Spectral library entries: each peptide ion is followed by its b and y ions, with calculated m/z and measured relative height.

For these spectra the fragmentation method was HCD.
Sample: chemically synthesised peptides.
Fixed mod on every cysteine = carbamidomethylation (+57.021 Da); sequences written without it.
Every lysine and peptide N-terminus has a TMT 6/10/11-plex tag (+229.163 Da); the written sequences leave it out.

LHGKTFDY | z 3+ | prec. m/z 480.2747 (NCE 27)
```text
[182.0812:7] <y1>
[240.6602:10] <b2++>
[269.1710:3] <b3++>
[297.1081:6] <y2>
[343.2543:28] <b1>
[444.1765:1] <y3>
[447.7999:11] <b4++>
[480.3132:100] <b2>
[498.3238:13] <b5++>
[537.3347:2] <b3>
[548.7849:1] <y7++>
[571.8580:11] <b6++>
[629.3714:28] <b7++>
[959.5035:6] <y6>
```

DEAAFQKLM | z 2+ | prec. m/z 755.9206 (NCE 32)
```text
[345.1971:22] <b1>
[474.2397:27] <b2>
[545.2769:22] <b3>
[616.3140:29] <b4>
[620.4003:18] <y3>
[624.8531:83] <b7++>
[681.3951:100] <b8++>
[748.4589:21] <y4>
[763.3824:26] <b5>
[891.4410:22] <b6>
[895.5273:23] <y5>
[966.5644:18] <y6>
[1037.6016:23] <y7>
[1166.6440:21] <y8>
```

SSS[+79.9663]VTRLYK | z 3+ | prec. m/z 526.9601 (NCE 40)
```text
[317.2022:17] <b1>
[376.2757:69] <y1>
[404.2343:7] <b2>
[404.7657:10] <y4++>
[455.2896:9] <y5++>
[504.8238:25] <y6++>
[539.3391:100] <y2>
[652.4232:62] <y3>
```

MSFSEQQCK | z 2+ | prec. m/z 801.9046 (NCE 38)
```text
[361.2107:100] <b1>
[376.2757:90] <y1>
[448.2427:72] <b2>
[536.3064:66] <y2>
[595.3112:41] <b3>
[664.3650:48] <y3>
[682.3431:41] <b4>
[792.4235:34] <y4>
[811.3857:59] <b5>
[921.4661:17] <y5>
[939.4443:38] <b6>
[1008.4982:31] <y6>
[1067.5029:21] <b7>
[1155.5665:10] <y7>
[1227.5336:7] <b8>
[1242.5986:24] <y8>
```

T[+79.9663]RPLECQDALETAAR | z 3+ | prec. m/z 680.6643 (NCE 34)
```text
[175.1190:100] <y1>
[246.1561:4] <y2>
[284.1463:15] <b2++>
[317.1932:12] <y3>
[411.1842:10] <b1>
[418.2408:65] <y4>
[453.7360:17] <b5++>
[533.7513:6] <b6++>
[547.2834:47] <y5>
[597.7806:14] <b7++>
[655.2941:50] <b8++>
[660.3675:53] <y6>
[690.8127:30] <b9++>
[731.4046:89] <y7>
[747.3547:18] <b10++>
[777.4222:7] <b4>
[811.8760:14] <b11++>
[815.4043:23] <y14++>
[846.4316:40] <y8>
[974.4902:18] <y9>
[1134.5208:17] <y10>
[1263.5634:9] <y11>
[1473.7002:15] <y13>
```

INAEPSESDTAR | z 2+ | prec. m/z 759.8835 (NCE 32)
```text
[175.1190:34] <y1>
[246.1561:6] <y2>
[343.2543:49] <b1>
[347.2037:94] <y3>
[457.2972:23] <b2>
[462.2307:3] <y4>
[528.3343:21] <b3>
[549.2627:25] <y5>
[657.3769:100] <b4>
[678.3053:2] <y6>
[754.4297:2] <b5>
[765.3373:2] <y7>
[841.4617:6] <b6>
[862.3901:69] <y8>
[970.5043:16] <b7>
[991.4327:10] <y9>
[1057.5364:4] <b8>
[1062.4698:12] <y10>
[1172.5632:33] <b9>
[1176.5127:40] <y11>
[1273.6110:5] <b10>
[1344.6481:8] <b11>
```

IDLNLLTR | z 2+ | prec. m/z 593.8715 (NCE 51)
```text
[175.1190:50] <y1>
[276.1666:10] <y2>
[343.2543:16] <b1>
[389.2507:6] <y3>
[458.2812:100] <b2>
[502.3347:4] <y4>
[571.3653:37] <b3>
[616.3777:3] <y5>
[685.4082:66] <b4>
[729.4617:17] <y6>
[798.4922:5] <b5>
[844.4887:2] <y7>
```

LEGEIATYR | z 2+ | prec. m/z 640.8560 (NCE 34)
```text
[175.1190:100] <y1>
[338.1823:13] <y2>
[343.2543:48] <b1>
[439.2299:6] <y3>
[472.2969:43] <b2>
[510.2671:10] <y4>
[529.3184:9] <b3>
[623.3511:51] <y5>
[658.3609:88] <b4>
[752.3937:4] <y6>
[771.4450:46] <b5>
[809.4152:35] <y7>
[842.4821:45] <b6>
[938.4578:38] <y8>
[943.5298:30] <b7>
[1106.5931:13] <b8>
```

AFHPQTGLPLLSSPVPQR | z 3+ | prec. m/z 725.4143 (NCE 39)
```text
[175.1190:11] <y1>
[293.1710:12] <b3++>
[301.2073:11] <b1>
[303.1775:2] <y2>
[341.6974:3] <b4++>
[342.1954:1] <y6++>
[400.2303:15] <y3>
[405.7266:30] <b5++>
[442.2534:2] <y8++>
[448.2757:43] <b2>
[456.2505:7] <b6++>
[484.7612:50] <b7++>
[499.2987:2] <y4>
[541.3032:25] <b8++>
[585.3347:100] <b3>
[589.8296:4] <b9++>
[596.3515:21] <y5>
[646.3716:4] <b10++>
[683.3835:13] <y6>
[770.4155:32] <y7>
[810.4460:4] <b5>
[883.4996:26] <y8>
[968.5151:8] <b7>
[996.5837:8] <y9>
[1081.5992:7] <b8>
[1093.6365:62] <y10>
[1263.7419:8] <y12>
[1364.7897:9] <y13>
```

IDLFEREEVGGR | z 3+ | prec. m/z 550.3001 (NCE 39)
```text
[175.1190:29] <y1>
[232.1404:4] <y2>
[289.1619:26] <y3>
[343.2543:14] <b1>
[388.2303:43] <y4>
[401.7119:38] <y7++>
[458.2812:92] <b2>
[466.2332:5] <y8++>
[502.2923:13] <b6++>
[517.2729:25] <y5>
[539.7675:7] <y9++>
[566.8137:6] <b7++>
[571.3653:50] <b3>
[596.3094:100] <y10++>
[631.3349:34] <b8++>
[646.3155:30] <y6>
[653.8229:16] <y11++>
[680.8691:7] <b9++>
[709.3799:11] <b10++>
[718.4337:20] <b4>
[737.8906:17] <b11++>
[802.4166:1] <y7>
[847.4763:11] <b5>
```

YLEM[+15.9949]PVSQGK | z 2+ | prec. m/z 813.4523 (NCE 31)
```text
[376.2757:15] <y1>
[393.2336:66] <b1>
[422.7581:3] <y6++>
[433.2972:37] <y2>
[496.2758:2] <y7++>
[506.3176:45] <b2>
[561.3558:19] <y3>
[635.3602:83] <b3>
[648.3878:44] <y4>
[747.4562:6] <y5>
[844.5090:100] <y6>
[879.4484:2] <b5>
[978.5168:9] <b6>
[991.5444:14] <y7>
[1065.5488:4] <b7>
[1120.5870:11] <y8>
[1193.6074:3] <b8>
[1233.6710:10] <y9>
[1250.6288:2] <b9>
```